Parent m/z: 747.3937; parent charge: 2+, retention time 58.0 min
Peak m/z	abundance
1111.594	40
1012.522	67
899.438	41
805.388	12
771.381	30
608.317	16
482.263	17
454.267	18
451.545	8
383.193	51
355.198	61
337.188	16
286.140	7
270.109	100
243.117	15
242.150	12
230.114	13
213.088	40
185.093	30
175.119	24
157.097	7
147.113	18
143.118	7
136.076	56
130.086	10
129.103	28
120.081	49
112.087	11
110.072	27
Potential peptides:
1) PDGLVLQYGTAGFR: 99%
PTMs: none
Monoisotopic mass: 1492.7674 Da
Precursor mass error: +3.6 ppm
Explained intensity: 82%
Backbone bonds with an ion: 8 of 13
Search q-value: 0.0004
Protein match: Phosphoacetylglucosamine mutase (PGM3, A0A9L0T763)
Species: Equus caballus
Measured neutral mass: 1492.773 Da
Order taken from the database: P1-D2, G9-F13
Ions assigned: {"112.087": "imm R-NH3", "120.081": "imm F", "136.076": "imm Y", "175.119": "y1", "185.093": "a2", "213.088": "b2", "230.114": "GTA internal", "242.150": "LQ internal", "270.109": "b3", "286.140": "DGL internal", "355.198": "a4", "383.193": "b4", "454.267": "a5", "482.263": "b5", "608.317": "y6", "771.381": "y7", "899.438": "y8", "1012.522": "y9", "1111.594": "y10"}

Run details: The sample comes from Equus caballus. The sample: material: synovial fluid; extract: ProteoMiner depleted. Proteins were subjected to digestion with trypsin. Analysis was carried out on Q Exactive.